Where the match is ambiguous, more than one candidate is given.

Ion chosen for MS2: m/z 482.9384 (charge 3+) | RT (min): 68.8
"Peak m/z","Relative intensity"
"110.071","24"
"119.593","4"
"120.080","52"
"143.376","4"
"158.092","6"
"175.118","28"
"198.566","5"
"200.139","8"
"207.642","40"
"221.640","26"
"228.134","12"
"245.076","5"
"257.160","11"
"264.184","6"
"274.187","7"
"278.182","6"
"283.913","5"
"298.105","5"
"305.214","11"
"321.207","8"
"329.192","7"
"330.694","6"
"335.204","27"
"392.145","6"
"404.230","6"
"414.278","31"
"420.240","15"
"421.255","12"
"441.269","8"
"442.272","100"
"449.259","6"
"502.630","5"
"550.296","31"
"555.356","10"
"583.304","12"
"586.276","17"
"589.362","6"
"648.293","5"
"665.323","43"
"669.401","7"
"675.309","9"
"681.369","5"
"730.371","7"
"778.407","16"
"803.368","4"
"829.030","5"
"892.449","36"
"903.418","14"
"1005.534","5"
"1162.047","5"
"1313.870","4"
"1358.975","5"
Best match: [TMTpro]-HINIDQ[Deamidated]FVR [99%]
Modified residues: a TMTpro tag on the N-terminus and deamidation on Q6 | Mass error: -1.2 ppm | Explained intensity: 72% | Bonds covered: 8 of 8 | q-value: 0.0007 | Source protein: Apolipoprotein B-100 (APOB, P04114) | Measured neutral mass: 1445.793 Da
Interpreted peaks: y1 at 175.118 | y2 at 274.187 | y3 at 421.255 | y4 at 550.296 | y5 at 665.323 | y6 at 778.407 | y7 at 892.449 | y8 at 1005.534 | b1 at 442.272 | b1(2+) at 221.640 | b2 at 555.356 | b2(2+) at 278.182 | b3 at 669.401 | b3(2+) at 335.204 | b5(2+) at 449.259 | y1-17 at 158.092 | y2-17 at 257.160 | y3-17 at 404.230 | y5-17 at 648.293 | a1 at 414.278 | int. IN-28 at 200.139 | int. IN at 228.134 | int. DQ[Deamidated] at 245.076 | int. DQ[Deamidated]F at 392.145 | imm(H) at 110.071 | imm(F) at 120.080 | intact tag at 305.214

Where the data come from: Sample species: Homo sapiens. Proteins were cut into peptides with trypsin. Acquisition details: instrument Orbitrap Exploris 480, fragmentation HCD.